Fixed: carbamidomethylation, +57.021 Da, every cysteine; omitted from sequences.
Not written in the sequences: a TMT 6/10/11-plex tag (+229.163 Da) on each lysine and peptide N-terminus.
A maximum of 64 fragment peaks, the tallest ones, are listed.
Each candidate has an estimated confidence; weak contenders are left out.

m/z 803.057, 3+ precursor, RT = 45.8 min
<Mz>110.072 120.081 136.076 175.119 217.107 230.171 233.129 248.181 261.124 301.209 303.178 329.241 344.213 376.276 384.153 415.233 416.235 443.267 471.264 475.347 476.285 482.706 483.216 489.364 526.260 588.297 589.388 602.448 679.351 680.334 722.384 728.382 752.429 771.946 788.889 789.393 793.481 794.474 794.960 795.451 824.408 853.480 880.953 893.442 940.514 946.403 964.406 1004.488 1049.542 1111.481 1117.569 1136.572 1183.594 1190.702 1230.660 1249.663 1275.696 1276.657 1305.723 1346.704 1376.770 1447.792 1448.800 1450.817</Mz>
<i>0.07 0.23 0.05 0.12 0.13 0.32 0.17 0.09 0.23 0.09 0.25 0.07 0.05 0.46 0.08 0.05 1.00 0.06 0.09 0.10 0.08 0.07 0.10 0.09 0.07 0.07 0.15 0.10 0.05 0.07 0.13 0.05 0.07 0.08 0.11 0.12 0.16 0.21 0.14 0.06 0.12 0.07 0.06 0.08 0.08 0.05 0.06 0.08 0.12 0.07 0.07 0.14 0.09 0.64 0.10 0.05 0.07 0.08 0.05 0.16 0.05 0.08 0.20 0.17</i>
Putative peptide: NPM[Oxidation]CDTFLDQSTYISTIR
ID confidence: very likely, 90%
PTMs: oxidation on M3
Molecular formula: C100[13C]4H164N25[15N]O35S2
Calculated mass: 2406.1398 Da
Backbone bonds with an ion: 10 of 17
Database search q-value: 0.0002
Observed mass: 2406.149 Da
Ions assigned:
tag ion	230.171
F immonium	120.081
y12++	722.384
y1	175.119
y10	1183.594
y8	940.514
y4	476.285
b7	1111.481
y7	853.480
y6	752.429
b3	588.297
b6	964.406
b6-H2O	946.403
b1	344.213
Y immonium	136.076

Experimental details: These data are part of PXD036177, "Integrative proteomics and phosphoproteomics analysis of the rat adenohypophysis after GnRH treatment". Source organism: Rattus norvegicus. Recorded for this sample: material: adenohypophysis; multiplexed conditions: negative control and GnRH (gonadorelin) treated. Cleaved with trypsin. Tandem mass spectra were obtained on Q Exactive HF by means of HCD fragmentation.